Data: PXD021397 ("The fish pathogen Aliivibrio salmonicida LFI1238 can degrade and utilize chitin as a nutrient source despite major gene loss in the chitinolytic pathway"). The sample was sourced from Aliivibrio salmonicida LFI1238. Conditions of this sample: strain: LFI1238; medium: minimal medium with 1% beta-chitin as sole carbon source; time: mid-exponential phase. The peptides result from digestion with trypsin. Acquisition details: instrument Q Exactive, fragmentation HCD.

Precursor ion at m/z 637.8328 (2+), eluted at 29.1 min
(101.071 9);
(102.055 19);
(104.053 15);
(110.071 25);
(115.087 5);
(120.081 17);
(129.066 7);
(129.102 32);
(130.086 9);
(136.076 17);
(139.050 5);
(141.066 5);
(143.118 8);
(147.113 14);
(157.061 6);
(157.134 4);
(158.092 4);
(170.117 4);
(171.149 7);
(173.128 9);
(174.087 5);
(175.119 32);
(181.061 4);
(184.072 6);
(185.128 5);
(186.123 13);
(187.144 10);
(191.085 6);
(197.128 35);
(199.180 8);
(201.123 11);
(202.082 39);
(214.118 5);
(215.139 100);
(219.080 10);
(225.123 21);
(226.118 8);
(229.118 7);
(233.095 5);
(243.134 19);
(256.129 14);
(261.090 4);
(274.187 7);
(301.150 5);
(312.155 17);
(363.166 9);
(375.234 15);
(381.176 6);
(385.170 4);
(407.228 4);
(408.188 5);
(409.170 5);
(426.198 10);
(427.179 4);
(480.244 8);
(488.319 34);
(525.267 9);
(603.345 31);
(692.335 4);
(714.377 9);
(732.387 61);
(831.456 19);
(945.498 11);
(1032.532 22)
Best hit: ELSNVEDLTVR - 99%
Modified residues: none | Elemental formula: C53H91N15O21 | Precursor error: -0.3 ppm | Explained intensity: 62% | Cleavages seen: 9 of 10 | Protein match: Autoinducer 2-binding periplasmic protein LuxP (rbsB, B6EKG9) | Taxon: Aliivibrio salmonicida | Observed mass: 1273.651 Da | Order not shown by the fragments: E1-L2
Assignments: 175.119: y1 +R, 274.187: y2 +V, 375.234: y3 +T, 488.319: y4 +L, 603.345: y5 +D, 732.387: y6 +E, 831.456: y7 +V, 945.498: y8 +N, 1032.532: y9 +S, 243.134: b2 +EL, 158.092: y1-NH3, 714.377: y6-H2O, 407.228: y7-H2O 2+, 225.123: b2-H2O, 312.155: b3-H2O, 426.198: b4-H2O, 427.179: b4-NH3, 525.267: b5-H2O, 102.055: a1, 215.139: a2, 173.128: int. LS-CO, 174.087: int. SN-CO, 184.072: int. SN-H2O, 186.123: int. NV-CO, 201.123: int. LS, 202.082: int. SN, 214.118: int. NV, 229.118: int. VE, 301.150: int. SNV